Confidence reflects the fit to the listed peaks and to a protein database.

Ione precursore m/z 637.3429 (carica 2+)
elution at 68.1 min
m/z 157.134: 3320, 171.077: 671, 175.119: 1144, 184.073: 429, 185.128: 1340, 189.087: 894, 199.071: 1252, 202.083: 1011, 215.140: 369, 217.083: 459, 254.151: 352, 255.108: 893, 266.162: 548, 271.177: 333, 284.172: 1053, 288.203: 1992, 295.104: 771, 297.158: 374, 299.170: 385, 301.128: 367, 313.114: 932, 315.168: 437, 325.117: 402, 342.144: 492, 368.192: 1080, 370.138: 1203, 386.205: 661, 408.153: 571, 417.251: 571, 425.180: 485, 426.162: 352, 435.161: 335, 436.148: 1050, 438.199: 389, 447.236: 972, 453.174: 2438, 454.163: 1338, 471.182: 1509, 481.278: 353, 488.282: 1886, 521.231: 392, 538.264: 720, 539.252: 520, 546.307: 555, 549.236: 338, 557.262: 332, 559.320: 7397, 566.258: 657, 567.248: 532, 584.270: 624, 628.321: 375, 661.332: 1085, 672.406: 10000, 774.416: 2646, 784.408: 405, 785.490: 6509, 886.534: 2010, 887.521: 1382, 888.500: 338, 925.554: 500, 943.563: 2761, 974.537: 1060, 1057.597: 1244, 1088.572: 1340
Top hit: ESNGTIIAAELR (prob. 0.99)
Mods: none | Chemical formula: C53H92N16O20 | Mass error: +3.0 ppm | Share of listed intensity explained: 64% | Measured neutral mass: 1272.671 Da | Residues whose order the peaks leave open: E1-S2
Peak assignments:
- internal IA-28, 157.134
- y1, 175.119
- internal SN-18, 184.073
- internal IA, 185.128
- a2, 189.087
- b2-18, 199.071
- internal SN, 202.083
- internal TI, 215.140
- b2, 217.083
- y2-17, 271.177
- y2, 288.203
- b3-18, 313.114
- b4-18, 370.138
- internal NGTI, 386.205
- y3, 417.251
- b5-18, 471.182
- y4, 488.282
- y5, 559.320
- b6-18, 584.270
- y6, 672.406
- y7, 785.490
- y8, 886.534
- y9-18, 925.554
- y9, 943.563
- y10, 1057.597

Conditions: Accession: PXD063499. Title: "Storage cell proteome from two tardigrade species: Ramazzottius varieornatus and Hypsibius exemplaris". The study covers Ramazzottius varieornatus and Hypsibius exemplaris. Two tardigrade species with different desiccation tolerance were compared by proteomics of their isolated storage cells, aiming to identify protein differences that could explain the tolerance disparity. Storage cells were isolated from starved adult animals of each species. Conditions of this sample: material: storage cells; treatment: starved 48 h. Digest: trypsin. Spectra from Orbitrap Exploris 480, fragmentation method HCD.